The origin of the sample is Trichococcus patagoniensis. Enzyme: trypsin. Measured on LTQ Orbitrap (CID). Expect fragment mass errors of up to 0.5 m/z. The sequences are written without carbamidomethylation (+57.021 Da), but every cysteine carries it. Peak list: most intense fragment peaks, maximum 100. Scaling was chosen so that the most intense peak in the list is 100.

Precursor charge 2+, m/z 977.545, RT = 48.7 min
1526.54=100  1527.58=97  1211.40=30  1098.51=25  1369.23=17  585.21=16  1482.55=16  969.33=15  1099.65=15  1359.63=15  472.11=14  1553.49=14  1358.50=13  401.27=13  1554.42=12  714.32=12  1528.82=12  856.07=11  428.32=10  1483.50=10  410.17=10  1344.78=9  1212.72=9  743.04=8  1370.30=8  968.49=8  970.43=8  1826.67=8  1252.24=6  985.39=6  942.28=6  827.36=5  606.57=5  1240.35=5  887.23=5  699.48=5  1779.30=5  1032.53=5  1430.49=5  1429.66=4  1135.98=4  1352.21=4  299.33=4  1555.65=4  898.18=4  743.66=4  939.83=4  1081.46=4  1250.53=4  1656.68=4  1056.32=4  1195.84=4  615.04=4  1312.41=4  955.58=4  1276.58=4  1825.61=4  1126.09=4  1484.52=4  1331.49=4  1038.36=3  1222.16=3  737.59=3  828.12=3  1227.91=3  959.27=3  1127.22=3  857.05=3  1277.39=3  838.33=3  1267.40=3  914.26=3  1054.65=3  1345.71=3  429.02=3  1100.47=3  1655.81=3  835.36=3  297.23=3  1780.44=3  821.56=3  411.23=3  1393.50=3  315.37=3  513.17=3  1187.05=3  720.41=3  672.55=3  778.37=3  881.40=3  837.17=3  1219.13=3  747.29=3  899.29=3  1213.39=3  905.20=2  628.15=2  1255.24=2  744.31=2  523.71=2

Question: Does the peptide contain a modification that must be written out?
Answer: No, there is none to report.

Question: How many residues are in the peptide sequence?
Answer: It contains 18 residues.

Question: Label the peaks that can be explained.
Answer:
401.27,y3
472.11,y4
585.21,y5
714.32,y6
827.36,y7
898.18,y8
969.33,y9
1098.51,y10
1211.40,y11
1358.50,y12
1429.66,y13
1526.54,y14
1655.81,y15
428.32,b4
743.04,b7
856.07,b8
985.39,b9
1056.32,b10
1240.35,b12
1482.55,b14
1553.49,b15
410.17,b4-H2O
838.33,b8-H2O
1038.36,b10-H2O
968.49,prec-H2O^2+
411.23,b4-H2O 13C
857.05,b8 13C
899.29,y8 13C
970.43,y9 13C
1099.65,y10 13C
1430.49,y13 13C
1483.50,b14 13C
1527.58,y14 13C
1554.42,b15 13C

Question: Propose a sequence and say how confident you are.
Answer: KGLEPAFIEAALEIAPER
ID confidence: 99%